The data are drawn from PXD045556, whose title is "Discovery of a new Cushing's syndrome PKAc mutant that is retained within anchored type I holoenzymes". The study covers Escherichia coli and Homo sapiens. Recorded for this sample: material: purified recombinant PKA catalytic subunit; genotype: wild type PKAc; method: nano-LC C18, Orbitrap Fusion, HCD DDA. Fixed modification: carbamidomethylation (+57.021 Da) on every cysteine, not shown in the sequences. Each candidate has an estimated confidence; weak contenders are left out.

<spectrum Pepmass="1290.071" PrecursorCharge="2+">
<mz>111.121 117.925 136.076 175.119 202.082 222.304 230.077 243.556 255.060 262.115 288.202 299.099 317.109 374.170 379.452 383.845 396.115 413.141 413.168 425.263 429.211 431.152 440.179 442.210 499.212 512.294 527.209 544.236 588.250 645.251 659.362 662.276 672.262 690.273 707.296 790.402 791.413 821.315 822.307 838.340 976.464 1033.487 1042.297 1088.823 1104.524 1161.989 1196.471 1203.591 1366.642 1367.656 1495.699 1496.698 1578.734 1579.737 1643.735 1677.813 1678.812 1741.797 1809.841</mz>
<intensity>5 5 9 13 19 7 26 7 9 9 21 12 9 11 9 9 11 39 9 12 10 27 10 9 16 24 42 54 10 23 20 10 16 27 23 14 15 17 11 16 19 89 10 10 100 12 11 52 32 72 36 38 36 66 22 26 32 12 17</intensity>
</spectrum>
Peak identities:
mz,ion
175.119,y1+ +R
288.202,y2+ +L
425.263,y3+ +H
512.294,y4+ +S
659.362,y5+ +F
790.402,y6+ +M
976.464,y8+ +GE
1033.487,y9+ +G
1104.524,y10+ +A
1203.591,y11+ +V
1495.699,y13+ +EY
1741.797,y15+ +VM[Oxidation]
230.077,b2+ +DN
317.109,b3+ +S
431.152,b4+ +N
544.236,b5+ +L
707.296,b6+ +Y
838.340,b7+ +M
1578.734,y14-CH4SO+
1677.813,y15-CH4SO+
299.099,b3-H2O+
413.141,b4-H2O+
527.209,b5-NH3+
690.273,b6-NH3+
821.315,b7-NH3+
202.082,a2+
429.211,int(NSNL)
136.076,imm Y
822.307,b7-NH3+ 13C
1496.698,y13+ 13C
1579.737,y14-CH4SO+ 13C
1678.812,y15-CH4SO+ 13C
Peptide call: DNSNLYMVM[Oxidation]EYVAGGEMFSHLR
How sure: 99%
Elemental formula: C111H167N29O36S3; Bonds covered: 17 of 21